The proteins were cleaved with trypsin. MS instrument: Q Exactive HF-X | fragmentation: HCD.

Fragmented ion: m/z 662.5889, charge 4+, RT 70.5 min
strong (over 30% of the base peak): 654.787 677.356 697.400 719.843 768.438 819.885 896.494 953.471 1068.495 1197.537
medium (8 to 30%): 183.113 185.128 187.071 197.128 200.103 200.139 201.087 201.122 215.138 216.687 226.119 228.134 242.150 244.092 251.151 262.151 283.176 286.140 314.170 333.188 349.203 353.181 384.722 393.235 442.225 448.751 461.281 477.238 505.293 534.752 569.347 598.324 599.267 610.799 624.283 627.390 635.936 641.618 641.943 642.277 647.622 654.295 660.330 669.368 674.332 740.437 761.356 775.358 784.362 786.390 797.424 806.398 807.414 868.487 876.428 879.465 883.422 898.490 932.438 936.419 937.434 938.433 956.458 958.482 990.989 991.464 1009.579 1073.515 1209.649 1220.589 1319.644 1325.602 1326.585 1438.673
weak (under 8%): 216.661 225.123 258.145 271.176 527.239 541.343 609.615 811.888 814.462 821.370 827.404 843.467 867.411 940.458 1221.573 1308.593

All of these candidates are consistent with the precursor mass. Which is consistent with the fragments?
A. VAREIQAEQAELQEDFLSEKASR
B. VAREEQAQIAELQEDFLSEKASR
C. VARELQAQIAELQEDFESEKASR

It's C: VARELQAQIAELQEDFESEKASR. The matched b and y ions number 10 for A, 4 for B and 28 for C.

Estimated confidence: very strong
Ions assigned: 262.151 -> y2; 333.188 -> y3; 461.281 -> y4; 677.356 -> y6; 806.398 -> y7; 953.471 -> y8; 477.238 -> y8^2; 1068.495 -> y9; 534.752 -> y9^2; 1197.537 -> y10; 599.267 -> y10^2; 1325.602 -> y11; 1438.673 -> y12; 719.843 -> y12^2; 784.362 -> y13^2; 819.885 -> y14^2; 876.428 -> y15^2; 940.458 -> y16^2; 569.347 -> b5; 697.400 -> b6; 349.203 -> b6^2; 768.438 -> b7; 384.722 -> b7^2; 896.494 -> b8; 448.751 -> b8^2; 1009.579 -> b9; 505.293 -> b9^2; 1209.649 -> b11; 660.330 -> y6-17; 654.295 -> y11-18^2; 654.787 -> y11-17^2; 775.358 -> y13-18^2; 867.411 -> y15-18^2; 879.465 -> b8-17; 541.343 -> a5; 740.437 -> a7; 185.128 -> int. IA; 200.103 -> int. QA; 200.139 -> int. KA; 201.087 -> int. AE; 242.150 -> int. LQ; 258.145 -> int. EK; 314.170 -> int. IAE